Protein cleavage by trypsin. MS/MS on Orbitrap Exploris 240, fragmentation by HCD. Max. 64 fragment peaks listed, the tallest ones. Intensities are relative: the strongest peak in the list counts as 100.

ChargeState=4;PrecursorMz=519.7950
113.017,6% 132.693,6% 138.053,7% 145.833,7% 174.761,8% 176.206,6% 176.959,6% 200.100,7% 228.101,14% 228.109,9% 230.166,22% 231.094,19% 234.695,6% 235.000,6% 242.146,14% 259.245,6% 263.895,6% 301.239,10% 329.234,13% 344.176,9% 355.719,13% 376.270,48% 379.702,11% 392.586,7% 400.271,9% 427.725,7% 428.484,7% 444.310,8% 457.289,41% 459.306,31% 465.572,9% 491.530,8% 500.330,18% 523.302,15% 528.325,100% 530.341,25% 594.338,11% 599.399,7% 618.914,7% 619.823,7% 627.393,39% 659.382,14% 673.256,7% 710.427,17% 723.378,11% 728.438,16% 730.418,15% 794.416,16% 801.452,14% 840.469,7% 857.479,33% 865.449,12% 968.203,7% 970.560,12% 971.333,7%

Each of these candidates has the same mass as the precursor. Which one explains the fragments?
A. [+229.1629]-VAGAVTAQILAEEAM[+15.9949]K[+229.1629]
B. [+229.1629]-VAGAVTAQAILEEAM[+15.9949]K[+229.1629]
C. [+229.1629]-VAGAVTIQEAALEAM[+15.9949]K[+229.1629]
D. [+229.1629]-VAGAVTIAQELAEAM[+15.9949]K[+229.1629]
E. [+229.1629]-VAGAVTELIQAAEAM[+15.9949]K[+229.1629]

It's E: [+229.1629]-VAGAVTELIQAAEAM[+15.9949]K[+229.1629].

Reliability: very strong, 99%
Annotation: internal-QA (200.100), whole tag (230.166), internal-TE (231.094), internal-IQ (242.146), a1+ (301.239), b1+ (329.234), internal-TEL (344.176), y1+ (376.270), b2+ (400.271), b3+ (457.289), y2-CH4SO+ (459.306), a4+ (500.330), y2+ (523.302), b4+ (528.325), y3-CH4SO+ (530.341), y3+ (594.338), a5+ (599.399), b5+ (627.393), y4-CH4SO+ (659.382), b6-H2O+ (710.427), y4+ (723.378), b6+ (728.438), y5-CH4SO+ (730.418), y5+ (794.416), y6-CH4SO+ (801.452), b7+ (857.479), y6+ (865.449), b8+ (970.560)